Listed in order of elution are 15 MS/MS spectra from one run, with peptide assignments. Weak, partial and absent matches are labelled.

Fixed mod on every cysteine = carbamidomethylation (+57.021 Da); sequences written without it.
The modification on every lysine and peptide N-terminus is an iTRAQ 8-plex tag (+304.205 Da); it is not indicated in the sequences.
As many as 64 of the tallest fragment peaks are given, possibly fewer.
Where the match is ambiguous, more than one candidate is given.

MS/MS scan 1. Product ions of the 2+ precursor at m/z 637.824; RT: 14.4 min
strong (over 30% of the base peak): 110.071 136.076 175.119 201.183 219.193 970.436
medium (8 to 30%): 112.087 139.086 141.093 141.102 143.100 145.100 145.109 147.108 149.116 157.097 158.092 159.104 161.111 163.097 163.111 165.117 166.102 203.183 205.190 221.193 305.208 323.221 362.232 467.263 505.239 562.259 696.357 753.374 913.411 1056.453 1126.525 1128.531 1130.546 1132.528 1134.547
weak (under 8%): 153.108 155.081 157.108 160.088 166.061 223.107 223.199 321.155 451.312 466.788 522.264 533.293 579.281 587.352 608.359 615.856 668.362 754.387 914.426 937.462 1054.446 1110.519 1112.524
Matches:
- GGGGYGPSYR (confidence 0.99)
Order not shown by the fragments: P7-S8
What each peak is:
175.119 y1
522.264 y4
579.281 y5
913.411 y9
362.232 b1
533.293 b4
696.357 b5
753.374 b6
937.462 b8
157.108 y1-H2O
158.092 y1-NH3
321.155 y2-NH3
505.239 y4-NH3
562.259 y5-NH3
668.362 a5
112.087 imm(R-NH3)
136.076 imm(Y)
305.208 cleaved tag

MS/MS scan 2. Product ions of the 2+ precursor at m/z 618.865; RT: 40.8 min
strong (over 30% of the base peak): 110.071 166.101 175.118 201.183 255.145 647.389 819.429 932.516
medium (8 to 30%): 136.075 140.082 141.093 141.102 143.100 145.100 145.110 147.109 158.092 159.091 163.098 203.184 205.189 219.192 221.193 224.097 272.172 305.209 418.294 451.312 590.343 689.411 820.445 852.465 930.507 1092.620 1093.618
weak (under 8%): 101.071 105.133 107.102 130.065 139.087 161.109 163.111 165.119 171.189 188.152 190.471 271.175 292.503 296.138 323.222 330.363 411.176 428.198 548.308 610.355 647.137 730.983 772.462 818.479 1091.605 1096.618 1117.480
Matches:
- IGDVYLPR (confidence 0.50)
- IGDVYIPR (confidence 0.50)
The sequence fits with Ile and with Leu.
What each peak is (best match):
175.118 y1
272.172 y2
647.389 y5
819.429 y7
418.294 b1
590.343 b3
689.411 b4
852.465 b5
158.092 y1-NH3
255.145 y2-NH3
610.355 precursor-NH3 2+
136.075 imm(Y)
305.209 cleaved tag

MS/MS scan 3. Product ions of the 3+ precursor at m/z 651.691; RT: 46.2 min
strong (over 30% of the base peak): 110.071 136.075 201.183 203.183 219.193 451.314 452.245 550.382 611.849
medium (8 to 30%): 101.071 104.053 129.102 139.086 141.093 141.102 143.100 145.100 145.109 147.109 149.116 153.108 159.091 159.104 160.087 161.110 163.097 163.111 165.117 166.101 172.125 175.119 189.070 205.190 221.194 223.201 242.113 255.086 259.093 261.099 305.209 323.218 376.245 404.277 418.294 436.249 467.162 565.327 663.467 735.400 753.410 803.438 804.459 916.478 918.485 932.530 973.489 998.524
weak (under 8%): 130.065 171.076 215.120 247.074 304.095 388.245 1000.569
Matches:
- M[Oxidation]ISTYGMDALVK (confidence 0.99)
Protein match: 60S acidic ribosomal protein P1 (PCOR1329_LOCUS34734, A0ABN9T1T1)
Order not shown by the fragments: S3-T4, Y5-G6, M7-A9
What each peak is:
451.314 y1
550.382 y2
663.467 y3
452.245 b1
565.327 b2
753.410 b4
973.489 b6
735.400 b4-H2O
304.095 int GMD
104.053 imm(M)
136.075 imm(Y)
305.209 cleaved tag

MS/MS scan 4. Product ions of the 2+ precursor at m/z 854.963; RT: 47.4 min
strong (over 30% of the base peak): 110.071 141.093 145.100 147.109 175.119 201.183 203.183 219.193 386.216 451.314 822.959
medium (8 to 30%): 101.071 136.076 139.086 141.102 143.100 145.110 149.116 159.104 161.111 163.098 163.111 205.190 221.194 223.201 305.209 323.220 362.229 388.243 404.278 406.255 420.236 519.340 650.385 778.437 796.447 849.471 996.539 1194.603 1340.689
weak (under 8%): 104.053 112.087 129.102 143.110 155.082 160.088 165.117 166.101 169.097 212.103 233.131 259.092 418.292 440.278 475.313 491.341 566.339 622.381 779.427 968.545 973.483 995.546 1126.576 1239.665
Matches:
- TLMQAFM[Oxidation]DK (confidence 0.99)
Order not shown by the fragments: none
What each peak is:
451.314 y1
566.339 y2
406.255 b1
519.340 b2
650.385 b3
778.437 b4
849.471 b5
996.539 b6
796.447 y4-CH4SO
1126.576 y7-CH4SO
1239.665 y8-CH4SO
1194.603 b8-CH4SO
491.341 a2
622.381 a3
968.545 a6
822.959 precursor-CH4SO 2+
101.071 imm(Q)
104.053 imm(M)
305.209 cleaved tag

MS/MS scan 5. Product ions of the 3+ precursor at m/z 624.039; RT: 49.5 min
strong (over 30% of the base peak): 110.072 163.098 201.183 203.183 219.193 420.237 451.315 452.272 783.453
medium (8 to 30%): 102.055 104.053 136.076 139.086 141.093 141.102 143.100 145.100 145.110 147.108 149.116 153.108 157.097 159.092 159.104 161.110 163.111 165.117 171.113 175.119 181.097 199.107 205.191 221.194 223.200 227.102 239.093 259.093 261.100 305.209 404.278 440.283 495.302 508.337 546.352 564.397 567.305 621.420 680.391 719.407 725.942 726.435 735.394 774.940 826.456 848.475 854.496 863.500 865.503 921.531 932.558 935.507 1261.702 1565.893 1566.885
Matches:
- DFLLRPELMK (confidence 0.98)
Protein match: RNA helicase (PCOR1329_LOCUS35545, A0ABN9T4P3)
Order not shown by the fragments: L4-R5, P6-M9
What each peak is:
451.315 y1
921.531 y5
725.942 y9 2+
420.237 b1
567.305 b2
680.391 b3
102.055 imm(E)
104.053 imm(M)
305.209 cleaved tag

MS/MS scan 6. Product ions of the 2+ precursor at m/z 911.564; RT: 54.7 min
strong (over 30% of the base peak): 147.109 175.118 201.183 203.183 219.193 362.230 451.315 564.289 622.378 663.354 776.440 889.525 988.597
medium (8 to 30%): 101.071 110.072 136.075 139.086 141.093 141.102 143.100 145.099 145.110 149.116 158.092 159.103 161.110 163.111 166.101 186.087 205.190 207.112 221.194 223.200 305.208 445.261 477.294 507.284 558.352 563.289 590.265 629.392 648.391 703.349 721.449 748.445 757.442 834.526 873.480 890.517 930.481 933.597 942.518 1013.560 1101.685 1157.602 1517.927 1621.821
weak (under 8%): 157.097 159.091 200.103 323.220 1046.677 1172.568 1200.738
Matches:
- GTDVVIVLVGNK (confidence 0.99)
Protein match: Uncharacterized protein (PCOR1329_LOCUS39044, A0ABN9TH65)
Order not shown by the fragments: T2-V5, G10-N11
What each peak is:
451.315 y1
622.378 y3
721.449 y4
834.526 y5
933.597 y6
1046.677 y7
362.230 b1
776.440 b5
889.525 b6
988.597 b7
1101.685 b8
1200.738 b9
445.261 b2-H2O
748.445 a5

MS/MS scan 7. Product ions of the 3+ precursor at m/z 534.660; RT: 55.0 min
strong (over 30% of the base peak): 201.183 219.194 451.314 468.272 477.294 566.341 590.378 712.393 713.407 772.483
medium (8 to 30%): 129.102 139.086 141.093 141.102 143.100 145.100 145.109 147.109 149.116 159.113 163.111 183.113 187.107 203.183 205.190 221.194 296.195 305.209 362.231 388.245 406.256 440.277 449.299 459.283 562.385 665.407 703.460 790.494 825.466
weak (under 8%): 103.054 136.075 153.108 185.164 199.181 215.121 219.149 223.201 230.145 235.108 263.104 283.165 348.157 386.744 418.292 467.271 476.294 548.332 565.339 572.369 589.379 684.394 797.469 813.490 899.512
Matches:
- TALISVFDK (confidence 0.99)
Protein match: MGS-like domain-containing protein (PCOR1329_LOCUS20503, A0ABN9RH67)
Order not shown by the fragments: none
What each peak is:
451.314 y1
566.341 y2
713.407 y3
899.512 y5
406.256 b1
477.294 b2
590.378 b3
703.460 b4
790.494 b5
548.332 y2-H2O
459.283 b2-H2O
572.369 b3-H2O
772.483 b5-H2O
449.299 a2
562.385 a3
159.113 int SV-CO
187.107 int SV
305.209 cleaved tag

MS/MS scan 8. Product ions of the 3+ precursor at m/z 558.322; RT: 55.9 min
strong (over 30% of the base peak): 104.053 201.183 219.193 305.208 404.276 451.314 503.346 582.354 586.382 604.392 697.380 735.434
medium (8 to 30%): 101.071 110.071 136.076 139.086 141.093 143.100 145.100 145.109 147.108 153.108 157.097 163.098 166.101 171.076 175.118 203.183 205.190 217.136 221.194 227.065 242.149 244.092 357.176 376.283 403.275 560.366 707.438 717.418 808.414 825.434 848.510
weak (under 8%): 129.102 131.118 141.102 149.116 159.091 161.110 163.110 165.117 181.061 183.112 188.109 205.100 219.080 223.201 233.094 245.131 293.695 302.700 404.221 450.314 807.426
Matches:
- VVTMLQDMK (confidence 0.99)
Protein match: Uncharacterized protein (PCOR1329_LOCUS78431, A0ABN9XSH0)
Order not shown by the fragments: none
What each peak is:
451.314 y1
582.354 y2
697.380 y3
825.434 y4
404.276 b1
503.346 b2
604.392 b3
735.434 b4
848.510 b5
807.426 y4-H2O
808.414 y4-NH3
404.221 y4-H2O 2+
586.382 b3-H2O
717.418 b4-H2O
376.283 a1
707.438 a4
205.100 int TM-CO
217.136 int ML-CO
233.094 int TM
242.149 int LQ
244.092 int QD
245.131 int ML
357.176 int LQD
101.071 imm(Q)
104.053 imm(M)
305.208 cleaved tag

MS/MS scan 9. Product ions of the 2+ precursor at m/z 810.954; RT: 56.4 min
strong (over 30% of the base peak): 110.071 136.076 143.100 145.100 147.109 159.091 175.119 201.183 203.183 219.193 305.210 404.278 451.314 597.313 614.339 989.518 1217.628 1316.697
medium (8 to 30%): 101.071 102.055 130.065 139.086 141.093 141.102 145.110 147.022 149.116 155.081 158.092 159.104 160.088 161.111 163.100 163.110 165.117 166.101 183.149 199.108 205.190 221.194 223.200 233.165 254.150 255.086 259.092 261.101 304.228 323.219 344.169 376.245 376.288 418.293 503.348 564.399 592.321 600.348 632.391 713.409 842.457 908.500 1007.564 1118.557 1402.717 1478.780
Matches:
- VVEFEVPGVWR (confidence 0.99)
Order not shown by the fragments: P7-W10
What each peak is:
175.119 y1
614.339 y5
713.409 y6
842.457 y7
989.518 y8
1118.557 y9
1217.628 y10
404.278 b1
503.348 b2
632.391 b3
908.500 b5
1007.564 b6
158.092 y1-NH3
344.169 y2-NH3
597.313 y5-NH3
376.288 a1
254.150 int VPG
102.055 imm(E)
159.091 imm(W)
305.210 cleaved tag

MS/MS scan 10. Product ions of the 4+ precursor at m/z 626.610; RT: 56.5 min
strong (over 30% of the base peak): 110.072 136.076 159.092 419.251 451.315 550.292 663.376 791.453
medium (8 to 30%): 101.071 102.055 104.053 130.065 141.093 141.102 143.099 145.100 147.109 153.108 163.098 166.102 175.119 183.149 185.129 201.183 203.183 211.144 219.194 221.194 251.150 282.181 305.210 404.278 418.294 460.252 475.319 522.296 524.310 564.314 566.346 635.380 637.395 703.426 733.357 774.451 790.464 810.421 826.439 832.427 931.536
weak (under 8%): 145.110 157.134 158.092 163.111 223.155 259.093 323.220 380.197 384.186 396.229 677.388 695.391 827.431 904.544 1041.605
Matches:
- NMLYPLALELHIPQDK (confidence 0.99)
Order not shown by the fragments: P5-L10, P13-Q14
What each peak is:
451.315 y1
566.346 y2
791.453 y4
396.229 y4 2+
904.544 y5
1041.605 y6
419.251 b1
550.292 b2
663.376 b3
826.439 b4
522.296 a2
635.380 a3
157.134 int LA-CO
183.149 int PL-CO
185.129 int LA
211.144 int PL
223.155 int LH-CO
251.150 int LH
282.181 int PLA
101.071 imm(Q)
102.055 imm(E)
104.053 imm(M)
110.072 imm(H)
136.076 imm(Y)
305.210 cleaved tag

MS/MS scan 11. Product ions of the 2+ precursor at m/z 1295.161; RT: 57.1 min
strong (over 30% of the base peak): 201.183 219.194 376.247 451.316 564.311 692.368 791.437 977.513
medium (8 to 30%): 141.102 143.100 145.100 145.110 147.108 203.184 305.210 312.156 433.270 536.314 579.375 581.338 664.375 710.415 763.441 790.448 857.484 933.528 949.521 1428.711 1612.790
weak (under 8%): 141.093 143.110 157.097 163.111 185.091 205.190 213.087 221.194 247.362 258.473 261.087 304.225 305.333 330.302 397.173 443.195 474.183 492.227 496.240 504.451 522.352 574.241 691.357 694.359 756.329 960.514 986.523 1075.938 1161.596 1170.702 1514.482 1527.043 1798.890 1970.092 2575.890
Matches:
- AGMQVWPSPDVMEFMGAK (confidence 0.99)
Order not shown by the fragments: P7-S8, P9-M12
What each peak is:
451.316 y1
522.352 y2
579.375 y3
710.415 y4
857.484 y5
986.523 y6
1428.711 y10
1612.790 y12
376.247 b1
433.270 b2
564.311 b3
692.368 b4
791.437 b5
977.513 b6
1161.596 b8
536.314 a3
664.375 a4
763.441 a5
949.521 a6
157.097 int PS-CO
185.091 int PS
213.087 int PD
261.087 int ME
312.156 int PDV
397.173 int PSPD
443.195 int PDVM
496.240 int PSPDV
305.210 cleaved tag

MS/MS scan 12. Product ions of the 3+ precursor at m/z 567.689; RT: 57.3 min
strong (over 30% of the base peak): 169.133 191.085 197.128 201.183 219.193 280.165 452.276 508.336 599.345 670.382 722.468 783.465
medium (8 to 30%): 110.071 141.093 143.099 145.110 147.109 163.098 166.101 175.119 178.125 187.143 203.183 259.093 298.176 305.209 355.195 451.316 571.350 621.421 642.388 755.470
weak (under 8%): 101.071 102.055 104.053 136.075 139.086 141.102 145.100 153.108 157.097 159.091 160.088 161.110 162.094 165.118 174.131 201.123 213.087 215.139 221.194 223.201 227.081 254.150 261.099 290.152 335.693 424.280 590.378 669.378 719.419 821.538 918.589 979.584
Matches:
- FFALPVTLGK (confidence 0.99)
Protein match: Lactate/malate dehydrogenase C-terminal domain-containing protein (PCOR1329_LOCUS17916, A0ABN9R777)
Order not shown by the fragments: none
What each peak is:
451.316 y1
508.336 y2
621.421 y3
722.468 y4
821.538 y5
918.589 y6
452.276 b1
599.345 b2
670.382 b3
783.465 b4
979.584 b6
424.280 a1
571.350 a2
642.388 a3
755.470 a4
169.133 int PV-CO
187.143 int TL-CO
197.128 int PV
201.123 int VT
215.139 int TL
280.165 int PVT-H2O
298.176 int PVT
305.209 cleaved tag

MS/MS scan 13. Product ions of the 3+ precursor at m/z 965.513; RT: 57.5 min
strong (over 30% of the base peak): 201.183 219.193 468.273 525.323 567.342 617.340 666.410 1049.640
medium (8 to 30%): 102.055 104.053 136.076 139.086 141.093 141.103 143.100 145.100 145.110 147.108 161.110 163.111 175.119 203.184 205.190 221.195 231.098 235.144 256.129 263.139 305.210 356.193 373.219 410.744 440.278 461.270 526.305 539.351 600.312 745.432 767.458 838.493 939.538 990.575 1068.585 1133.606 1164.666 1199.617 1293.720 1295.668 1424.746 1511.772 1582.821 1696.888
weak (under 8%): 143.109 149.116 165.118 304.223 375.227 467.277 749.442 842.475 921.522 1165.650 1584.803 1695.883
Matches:
- YVVTATEMLASMEDKPFPTR (confidence 0.99)
Order not shown by the fragments: P16-F17, P18-T19
What each peak is:
175.119 y1
373.219 y3
617.340 y5
1049.640 y6
525.323 y6 2+
1164.666 y7
1293.720 y8
1424.746 y9
1511.772 y10
1582.821 y11
1695.883 y12
468.273 b1
567.342 b2
666.410 b3
767.458 b4
838.493 b5
939.538 b6
1068.585 b7
1199.617 b8
356.193 y3-NH3
600.312 y5-NH3
749.442 b4-H2O
921.522 b6-H2O
440.278 a1
539.351 a2
231.098 int TE
102.055 imm(E)
104.053 imm(M)
136.076 imm(Y)
305.210 cleaved tag
1696.888 y12 13C

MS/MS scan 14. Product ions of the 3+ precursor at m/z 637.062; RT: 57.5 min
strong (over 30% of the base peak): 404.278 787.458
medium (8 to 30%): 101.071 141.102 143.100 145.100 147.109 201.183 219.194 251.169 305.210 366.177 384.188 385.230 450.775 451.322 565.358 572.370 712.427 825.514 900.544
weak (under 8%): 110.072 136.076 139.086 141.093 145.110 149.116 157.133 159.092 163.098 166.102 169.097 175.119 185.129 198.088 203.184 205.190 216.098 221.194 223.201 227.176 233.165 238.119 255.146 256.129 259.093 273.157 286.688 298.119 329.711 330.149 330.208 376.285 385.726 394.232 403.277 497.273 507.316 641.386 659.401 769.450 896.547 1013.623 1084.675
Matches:
- VPASQLLALFNK (confidence 0.99)
Protein match: RNA cytidine acetyltransferase (PCOR1329_LOCUS4731, A0ABN9PP44)
Order not shown by the fragments: P2-A3
What each peak is:
451.322 y1
565.358 y2
712.427 y3
825.514 y4
896.547 y5
404.278 b1
572.370 b3
659.401 b4
787.458 b5
900.544 b6
1013.623 b7
1084.675 b8
641.386 b4-H2O
769.450 b5-H2O
376.285 a1
141.102 int PA-CO
157.133 int LA-CO
169.097 int PA
185.129 int LA
198.088 int SQ-H2O
216.098 int SQ
227.176 int LL
238.119 int PAS-H2O
256.129 int PAS
384.188 int PASQ
497.273 int PASQL
101.071 imm(Q)
305.210 cleaved tag

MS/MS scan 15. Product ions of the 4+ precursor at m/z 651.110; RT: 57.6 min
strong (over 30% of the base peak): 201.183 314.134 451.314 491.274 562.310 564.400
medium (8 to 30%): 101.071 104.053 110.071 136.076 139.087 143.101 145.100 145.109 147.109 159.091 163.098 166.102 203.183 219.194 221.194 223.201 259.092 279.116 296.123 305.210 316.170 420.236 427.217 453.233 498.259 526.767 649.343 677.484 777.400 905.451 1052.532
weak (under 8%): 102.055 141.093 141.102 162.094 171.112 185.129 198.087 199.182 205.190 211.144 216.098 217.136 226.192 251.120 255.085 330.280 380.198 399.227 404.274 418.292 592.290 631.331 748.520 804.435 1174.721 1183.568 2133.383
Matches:
- DAASQQFMMLPTDIALLK (confidence 0.99)
Protein match: Cytochrome c peroxidase, mitochondrial (PCOR1329_LOCUS4487, A0ABN9PN84)
Order not shown by the fragments: M9-L10, P11-I14
What each peak is:
451.314 y1
564.400 y2
677.484 y3
748.520 y4
1174.721 y8
420.236 b1
491.274 b2
562.310 b3
649.343 b4
777.400 b5
905.451 b6
1052.532 b7
1183.568 b8
631.331 b4-H2O
296.123 int PTD-H2O
314.134 int PTD
427.217 int LPTD
101.071 imm(Q)
104.053 imm(M)
305.210 cleaved tag

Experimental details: This one is from Prorocentrum donghaiense. Experimental condition: material: cells; medium: K medium in filtered seawater (30 psu); itraq mix: 19, 22, 25 and 28 °C, two biological replicates each. The enzyme used for digestion was trypsin. Instrument: Q Exactive (fragmentation by HCD).